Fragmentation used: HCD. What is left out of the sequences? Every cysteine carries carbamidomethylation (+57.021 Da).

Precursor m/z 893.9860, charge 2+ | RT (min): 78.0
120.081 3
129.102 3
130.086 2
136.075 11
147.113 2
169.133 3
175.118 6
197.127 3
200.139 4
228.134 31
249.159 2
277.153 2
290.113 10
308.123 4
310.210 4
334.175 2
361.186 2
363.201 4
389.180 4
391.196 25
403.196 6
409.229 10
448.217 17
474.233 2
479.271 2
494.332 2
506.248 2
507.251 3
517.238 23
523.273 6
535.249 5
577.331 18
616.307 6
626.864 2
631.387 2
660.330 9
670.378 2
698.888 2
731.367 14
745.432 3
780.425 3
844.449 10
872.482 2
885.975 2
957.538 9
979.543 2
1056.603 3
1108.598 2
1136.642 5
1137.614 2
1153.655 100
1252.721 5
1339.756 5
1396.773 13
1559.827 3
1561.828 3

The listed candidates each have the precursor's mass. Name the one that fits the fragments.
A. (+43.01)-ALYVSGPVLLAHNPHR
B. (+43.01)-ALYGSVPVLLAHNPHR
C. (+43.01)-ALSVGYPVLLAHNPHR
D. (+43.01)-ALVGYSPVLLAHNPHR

Answer B: (+43.01)-ALYGSVPVLLAHNPHR.

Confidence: 99%
Peak identities: immonium Y 136.075 | VP-CO internal 169.133 | y1 175.118 | VP internal 197.127 | a2 200.139 | b2 228.134 | LY-CO internal 249.159 | LY internal 277.153 | YGS-H2O internal 290.113 | YGS internal 308.123 | PVL internal 310.210 | LYG internal 334.175 | a3 363.201 | b3 391.196 | y3 409.229 | b4 448.217 | y8^2 479.271 | PVLLA internal 494.332 | y4-NH3 506.248 | a5 507.251 | b5-H2O 517.238 | y4 523.273 | b5 535.249 | y10^2 577.331 | b6-H2O 616.307 | y11^2 626.864 | PVLLAH internal 631.387 | y5 660.330 | y12^2 670.378 | y13^2 698.888 | b7 731.367 | y14^2 780.425 | y7 844.449 | y8 957.538 | b10 1056.603 | y10 1153.655 | y11 1252.721 | y12 1339.756 | y13 1396.773 | y14 1559.827